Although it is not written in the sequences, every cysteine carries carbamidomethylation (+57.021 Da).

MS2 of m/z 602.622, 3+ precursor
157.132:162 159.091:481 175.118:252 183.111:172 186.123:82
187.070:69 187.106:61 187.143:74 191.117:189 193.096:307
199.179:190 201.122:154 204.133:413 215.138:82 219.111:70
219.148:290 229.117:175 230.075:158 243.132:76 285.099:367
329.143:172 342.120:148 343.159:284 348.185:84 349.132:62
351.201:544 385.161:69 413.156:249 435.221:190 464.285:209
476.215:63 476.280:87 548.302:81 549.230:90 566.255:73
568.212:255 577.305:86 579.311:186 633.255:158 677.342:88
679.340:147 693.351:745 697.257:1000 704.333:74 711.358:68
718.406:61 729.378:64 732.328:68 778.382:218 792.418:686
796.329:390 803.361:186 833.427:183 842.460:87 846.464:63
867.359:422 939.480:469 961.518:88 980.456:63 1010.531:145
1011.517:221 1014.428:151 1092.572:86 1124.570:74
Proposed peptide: M(+15.99)HGPEEVAFSNALFGAI (strong); alternatively MH(+15.99)GPEEVAFSNALFGAI (very weak)
Modified residues: oxidation on M1
Chemical formula: C81H120N20O25S
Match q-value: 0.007
Measured neutral mass: 1804.844 Da
Order not shown by the fragments: M1-H2, P4-E5, S10-I17
Assigned peaks for the leading candidate: [(792.418, "y8"), (939.480, "y9"), (1010.531, "y10"), (285.099, "b2"), (342.120, "b3"), (568.212, "b5"), (697.257, "b6"), (349.132, "b6(2+)"), (796.329, "b7"), (867.359, "b8"), (1014.428, "b9"), (1092.572, "y11-17"), (633.255, "b6-64"), (732.328, "b7-64"), (803.361, "b8-64")]

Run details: Peptides were produced with trypsin as the protease. Note that the data were acquired on Q Exactive with HCD fragmentation.